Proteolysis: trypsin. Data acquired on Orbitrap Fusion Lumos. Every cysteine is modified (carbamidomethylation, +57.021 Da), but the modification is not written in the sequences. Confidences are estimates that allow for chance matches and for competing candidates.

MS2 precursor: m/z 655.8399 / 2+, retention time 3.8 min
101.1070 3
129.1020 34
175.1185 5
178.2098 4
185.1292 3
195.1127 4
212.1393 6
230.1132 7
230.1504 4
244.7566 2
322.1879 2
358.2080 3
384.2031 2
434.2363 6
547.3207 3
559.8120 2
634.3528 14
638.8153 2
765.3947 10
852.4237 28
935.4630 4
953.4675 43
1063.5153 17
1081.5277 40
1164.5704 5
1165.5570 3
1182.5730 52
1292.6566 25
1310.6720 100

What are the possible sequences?
KTQTSMSLGTTR
Assignment confidence: near certain, 99%
Close rivals: none

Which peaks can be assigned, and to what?
101.1070 → a1
175.1185 → y1
212.1393 → b2-H2O
230.1132 → internal-TQ
230.1504 → b2
358.2080 → b3
434.2363 → y4
547.3207 → y5
634.3528 → y6
765.3947 → y7
852.4237 → y8
935.4630 → y9-H2O
953.4675 → y9
1063.5153 → y10-H2O
1081.5277 → y10
1164.5704 → y11-H2O
1165.5570 → y11-NH3
1182.5730 → y11
1310.6720 → precursor

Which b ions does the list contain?
b2 and b3.